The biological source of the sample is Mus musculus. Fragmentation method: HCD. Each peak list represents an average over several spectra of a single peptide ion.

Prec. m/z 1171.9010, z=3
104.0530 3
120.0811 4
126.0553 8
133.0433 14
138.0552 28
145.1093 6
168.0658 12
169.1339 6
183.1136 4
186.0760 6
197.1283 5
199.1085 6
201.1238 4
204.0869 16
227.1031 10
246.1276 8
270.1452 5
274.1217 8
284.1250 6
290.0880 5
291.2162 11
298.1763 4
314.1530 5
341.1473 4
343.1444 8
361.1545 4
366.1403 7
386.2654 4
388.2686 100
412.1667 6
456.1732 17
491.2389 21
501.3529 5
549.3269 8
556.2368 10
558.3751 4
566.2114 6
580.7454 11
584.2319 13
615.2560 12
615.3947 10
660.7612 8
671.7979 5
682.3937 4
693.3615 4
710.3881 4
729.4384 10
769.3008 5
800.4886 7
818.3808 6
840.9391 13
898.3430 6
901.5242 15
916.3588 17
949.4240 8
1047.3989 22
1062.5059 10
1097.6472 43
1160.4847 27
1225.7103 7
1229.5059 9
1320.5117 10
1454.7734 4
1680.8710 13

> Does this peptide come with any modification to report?
Yes - an iTRAQ 4-plex tag on the N-terminus, phosphorylation on S3, carbamidomethylation on C9 and an iTRAQ 4-plex tag on K31.

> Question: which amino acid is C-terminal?
Lysine [K].

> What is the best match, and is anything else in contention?
[iTRAQ4plex]-NYS[Phospho]PTEMIC[Carbamidomethyl]ISSLLPEGGDGAPVTANGGLPK[iTRAQ4plex] (confident, 99%)

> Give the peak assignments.
y(1) = 291.22 | y(2) = 388.27 | y(3) = 501.35 | y(4) = 558.38 | y(5) = 615.39 | y(6) = 729.44 | y(8) = 901.52 | y(10) = 1097.65 | y(10)²⁺ = 549.33 | y(12) = 1225.71 | y(15) = 1454.77 | y(17) = 1680.87 | y(17)²⁺ = 840.94 | b(6) = 916.36 | b(7) = 1047.40 | b(8) = 1160.48 | b(9) = 1320.51 | b(3)-H3PO4 = 491.24 | b(5)-H2O = 769.30 | b(6)-H3PO4 = 818.38 | b(6)-H2O = 898.34 | b(7)-H3PO4 = 949.42 | b(8)-H3PO4 = 1062.51 | int. PV-CO = 169.13 | int. IS-H2O = 183.11 | int. PV = 197.13 | int. PT = 199.11 | int. IS = 201.12 | int. PE = 227.10 | int. IC[Carbamidomethyl]-CO = 246.13 | int. IC[Carbamidomethyl] = 274.12 | int. PEG = 284.13 | int. PVT = 298.18 | int. PEGG = 341.15 | int. C[Carbamidomethyl]IS-H2O = 343.14 | int. C[Carbamidomethyl]IS = 361.15 | int. PEGGD = 456.17 | imm(M) = 104.05 | imm(C(cam)) = 133.04 | cleaved tag = 145.11

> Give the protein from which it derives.
P-selectin glycoprotein ligand 1 (Selplg, Q62170), residues 343 to 373.

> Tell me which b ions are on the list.
b6, b7, b8 and b9.